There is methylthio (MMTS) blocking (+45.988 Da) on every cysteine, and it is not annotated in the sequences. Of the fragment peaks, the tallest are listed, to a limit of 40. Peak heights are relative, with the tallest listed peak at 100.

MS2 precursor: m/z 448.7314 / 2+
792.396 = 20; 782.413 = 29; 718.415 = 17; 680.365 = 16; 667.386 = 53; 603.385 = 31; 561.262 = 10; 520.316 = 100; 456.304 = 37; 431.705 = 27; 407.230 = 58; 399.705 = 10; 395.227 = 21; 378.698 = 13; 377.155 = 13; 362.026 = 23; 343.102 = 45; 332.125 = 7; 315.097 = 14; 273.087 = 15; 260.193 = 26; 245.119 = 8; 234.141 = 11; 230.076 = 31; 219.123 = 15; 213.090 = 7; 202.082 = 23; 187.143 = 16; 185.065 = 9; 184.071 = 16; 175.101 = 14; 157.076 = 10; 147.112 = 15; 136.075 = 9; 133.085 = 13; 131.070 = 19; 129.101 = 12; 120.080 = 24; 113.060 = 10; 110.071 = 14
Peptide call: NDFLM[Oxidation]LK [99%]
Modifications: oxidation on M5 | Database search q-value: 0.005 | Observed mass: 895.448 Da | Stretches of unproven order: none
Peak assignments:
120.080: immonium F
129.101: y1-H2O
147.112: y1
202.082: a2
230.076: b2
260.193: y2
407.230: y3
520.316: y4
603.385: y5-CH4SO
667.386: y5
718.415: y6-CH4SO
782.413: y6

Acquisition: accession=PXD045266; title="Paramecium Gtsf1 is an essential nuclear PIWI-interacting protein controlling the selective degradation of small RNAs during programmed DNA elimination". The sample is from Paramecium triaurelia. Sample details: strain: 51; material: whole cells; time: about 1.5 h before onset of autogamy; extract: anti-FLAG immunoprecipitation. Enzyme: trypsin. Instrument = LTQ Orbitrap Elite.